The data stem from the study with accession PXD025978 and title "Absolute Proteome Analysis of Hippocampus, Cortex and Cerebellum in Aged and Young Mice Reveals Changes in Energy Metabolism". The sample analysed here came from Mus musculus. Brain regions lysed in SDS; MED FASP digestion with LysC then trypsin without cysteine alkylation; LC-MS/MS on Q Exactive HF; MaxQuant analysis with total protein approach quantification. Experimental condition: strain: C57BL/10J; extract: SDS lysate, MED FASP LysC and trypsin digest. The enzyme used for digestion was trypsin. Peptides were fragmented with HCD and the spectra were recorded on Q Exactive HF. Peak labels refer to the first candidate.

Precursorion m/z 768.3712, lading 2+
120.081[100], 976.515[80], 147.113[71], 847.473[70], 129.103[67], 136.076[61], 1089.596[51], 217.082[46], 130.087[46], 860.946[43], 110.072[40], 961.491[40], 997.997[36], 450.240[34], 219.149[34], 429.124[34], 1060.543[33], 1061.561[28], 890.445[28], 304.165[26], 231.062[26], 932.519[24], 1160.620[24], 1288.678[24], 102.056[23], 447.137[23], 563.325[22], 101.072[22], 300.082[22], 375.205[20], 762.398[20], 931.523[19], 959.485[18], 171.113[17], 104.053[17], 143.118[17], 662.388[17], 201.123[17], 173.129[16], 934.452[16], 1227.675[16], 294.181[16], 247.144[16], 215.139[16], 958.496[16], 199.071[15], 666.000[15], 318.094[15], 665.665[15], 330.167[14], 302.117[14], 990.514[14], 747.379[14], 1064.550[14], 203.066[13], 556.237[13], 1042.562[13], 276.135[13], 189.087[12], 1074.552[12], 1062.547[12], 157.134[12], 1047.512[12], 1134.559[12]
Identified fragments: y1 +K 147.113 | y4 +SCL 450.240 | y5 +I 563.325 | y6 +V 662.388 | y8 +GQ 847.473 | y9 +E 976.515 | y10 +L 1089.596 | b2 +DD 231.062 | b3 +S 318.094 | b4 +E 447.137 | y1-H2O 129.103 | y1-NH3 130.087 | y9-H2O 958.496 | y9-NH3 959.485 | b3-H2O 300.082 | b4-H2O 429.124 | a2 203.066 | SEL internal 330.167 | immonium Q 101.072 | immonium E 102.056
First choice: DDSELEGQVISCLK [confident, 99%]
Modified residues: none
Calculated mass: 1534.7185 Da
Share of listed intensity explained: 40%
Bond coverage: 9 of 13
Measured neutral mass: 1534.728 Da
Residues whose order the peaks leave open: G7-Q8, S11-L13